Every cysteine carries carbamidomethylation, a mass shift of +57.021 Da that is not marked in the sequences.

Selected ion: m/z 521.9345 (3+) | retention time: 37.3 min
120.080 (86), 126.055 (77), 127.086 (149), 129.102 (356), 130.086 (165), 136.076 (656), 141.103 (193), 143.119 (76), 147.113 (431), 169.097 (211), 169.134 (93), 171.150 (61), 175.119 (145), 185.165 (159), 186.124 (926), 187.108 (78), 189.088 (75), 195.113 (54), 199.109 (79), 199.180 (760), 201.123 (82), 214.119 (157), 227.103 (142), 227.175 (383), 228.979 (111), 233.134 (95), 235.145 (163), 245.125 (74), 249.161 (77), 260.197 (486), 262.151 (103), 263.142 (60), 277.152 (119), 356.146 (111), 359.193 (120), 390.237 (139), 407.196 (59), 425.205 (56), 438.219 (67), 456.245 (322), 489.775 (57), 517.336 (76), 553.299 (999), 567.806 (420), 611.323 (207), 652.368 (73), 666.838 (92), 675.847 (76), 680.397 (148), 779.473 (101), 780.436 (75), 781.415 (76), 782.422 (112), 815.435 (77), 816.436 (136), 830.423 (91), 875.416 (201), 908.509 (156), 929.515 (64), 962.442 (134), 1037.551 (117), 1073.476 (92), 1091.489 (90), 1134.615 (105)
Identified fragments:
| m/z | ion |
|---|---|
| 147.113 | y1 +K |
| 260.197 | y2 +I |
| 517.336 | y4 +K(+14.02)D |
| 680.397 | y5 +Y |
| 779.473 | y6 +V |
| 390.237 | y6++ |
| 908.509 | y7 +E |
| 1037.551 | y8 +E |
| 1134.615 | y9 +P |
| 567.806 | y9++ |
| 611.323 | y10++ +S |
| 675.847 | y11++ +E |
| 214.119 | b2 +NV |
| 129.102 | y1-H2O |
| 130.086 | y1-NH3 |
| 666.838 | y11-H2O++ |
| 186.124 | a2 |
| 356.146 | int PEE |
| 136.076 | imm. Y |
Peptide: NVESPEEVYK(+14.02)DIK
How sure: 0.55
Other contenders: NVESPEEVYKD(+14.02)IK - 0.35
Too few site-determining ions to place the modification firmly.

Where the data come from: Experimental condition: organism: Metallosphaera javensis and Candidatus Micrarchaeota ARM-1; material: whole cells; treatment: co-culture with symbiont ARM-1. The protease used was trypsin. The spectra come from Orbitrap Exploris 480, and fragmentation was by HCD.